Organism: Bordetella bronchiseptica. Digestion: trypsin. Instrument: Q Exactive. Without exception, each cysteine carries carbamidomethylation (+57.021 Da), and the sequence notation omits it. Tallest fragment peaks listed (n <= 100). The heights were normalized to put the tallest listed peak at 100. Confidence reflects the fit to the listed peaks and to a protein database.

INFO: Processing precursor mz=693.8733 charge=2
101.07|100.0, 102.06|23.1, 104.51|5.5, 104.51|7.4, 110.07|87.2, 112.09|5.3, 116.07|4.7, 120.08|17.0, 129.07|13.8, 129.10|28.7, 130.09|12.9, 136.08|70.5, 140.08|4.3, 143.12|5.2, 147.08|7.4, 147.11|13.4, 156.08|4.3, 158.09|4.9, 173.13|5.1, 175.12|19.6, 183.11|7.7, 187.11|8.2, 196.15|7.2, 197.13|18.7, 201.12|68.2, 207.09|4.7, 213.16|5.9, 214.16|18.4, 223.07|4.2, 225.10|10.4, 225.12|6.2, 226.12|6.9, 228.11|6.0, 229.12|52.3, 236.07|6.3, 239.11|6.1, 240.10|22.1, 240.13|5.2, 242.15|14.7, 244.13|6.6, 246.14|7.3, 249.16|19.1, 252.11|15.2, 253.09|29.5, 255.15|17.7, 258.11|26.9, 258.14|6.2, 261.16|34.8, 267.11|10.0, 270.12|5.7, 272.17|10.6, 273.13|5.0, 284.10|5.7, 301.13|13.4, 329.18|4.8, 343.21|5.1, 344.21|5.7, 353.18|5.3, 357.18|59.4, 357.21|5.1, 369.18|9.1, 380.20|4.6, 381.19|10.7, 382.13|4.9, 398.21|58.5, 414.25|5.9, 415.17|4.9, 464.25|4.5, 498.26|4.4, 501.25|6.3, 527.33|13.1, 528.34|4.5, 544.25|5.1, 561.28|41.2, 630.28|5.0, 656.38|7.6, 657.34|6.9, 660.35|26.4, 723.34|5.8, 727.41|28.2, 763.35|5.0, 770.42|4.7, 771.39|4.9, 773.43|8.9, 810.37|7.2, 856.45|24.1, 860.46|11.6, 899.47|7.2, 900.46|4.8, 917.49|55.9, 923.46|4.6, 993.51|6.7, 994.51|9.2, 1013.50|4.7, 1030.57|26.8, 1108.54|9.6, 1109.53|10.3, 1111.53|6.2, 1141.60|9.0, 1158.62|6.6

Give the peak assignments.
101.07	Imm-Q
102.06	Imm-E
110.07	Imm-H
129.10	y1-H2O
130.09	y1-NH3
136.08	Imm-Y
147.11	y1
201.12	a2
213.16	int. IV
214.16	int. QL-CO
229.12	b2
240.10	int. EQ-H2O
240.13	int. LGS-H2O
242.15	int. QL
244.13	y2-NH3
252.11	int. HN
258.11	int. EQ
258.14	int. LGS
261.16	y2
273.13	int. YH-CO
301.13	int. YH
329.18	a3
357.18	b3
357.21	int. GSIV
380.20	y3-H2O
381.19	y3-NH3
398.21	y3
415.17	int. YHN
544.25	y4-NH3
561.28	y4
660.35	y5
773.43	y6
860.46	y7
899.47	y8-H2O
900.46	y8-NH3
917.49	y8
1030.57	y9
1141.60	y10-NH3
1158.62	y10

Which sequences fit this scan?
VEQLGSIVYHNK
Confidence: very high, 99%

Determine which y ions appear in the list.
y1, y2, y3, y4, y5, y6, y7, y8, y9 and y10.

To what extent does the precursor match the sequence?
+1.2 ppm, based on a calculated m/z of 693.8724.